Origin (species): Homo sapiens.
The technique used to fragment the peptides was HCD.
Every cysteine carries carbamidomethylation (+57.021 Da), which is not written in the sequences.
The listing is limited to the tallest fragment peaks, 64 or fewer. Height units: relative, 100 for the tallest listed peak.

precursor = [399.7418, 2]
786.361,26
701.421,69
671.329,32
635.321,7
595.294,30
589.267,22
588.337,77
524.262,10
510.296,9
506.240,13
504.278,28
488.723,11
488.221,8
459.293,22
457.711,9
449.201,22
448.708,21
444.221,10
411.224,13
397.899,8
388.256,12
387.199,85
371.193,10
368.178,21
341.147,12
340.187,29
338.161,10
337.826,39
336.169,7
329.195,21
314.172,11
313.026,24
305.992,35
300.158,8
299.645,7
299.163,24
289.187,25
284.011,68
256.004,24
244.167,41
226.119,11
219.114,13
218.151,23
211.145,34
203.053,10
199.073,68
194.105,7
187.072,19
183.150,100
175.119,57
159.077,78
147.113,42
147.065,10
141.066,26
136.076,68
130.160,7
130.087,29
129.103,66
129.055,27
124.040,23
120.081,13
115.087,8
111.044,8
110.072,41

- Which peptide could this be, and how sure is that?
  PLEAVAAK
How sure: 99%

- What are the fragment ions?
  129.103	y1-H2O+
130.087	y1-NH3+
147.113	y1+
183.150	a2+
211.145	b2+
218.151	y2+
289.187	y3+
300.158	internal-EAV
314.172	internal-LEA
340.187	b3+
371.193	internal-EAVA
388.256	y4+
411.224	b4+
459.293	y5+
510.296	b5+
588.337	y6+
701.421	y7+

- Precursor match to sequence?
  m/z calculated: 399.7396. Resulting error: +5.4 ppm.

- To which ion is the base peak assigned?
  The ion at m/z 183.150 is a2+, corresponding to the first 2 residues (PL), charge 1+, minus CO.

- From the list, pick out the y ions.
  y1, y2, y3, y4, y5, y6 and y7.

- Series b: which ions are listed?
  b2, b3, b4 and b5.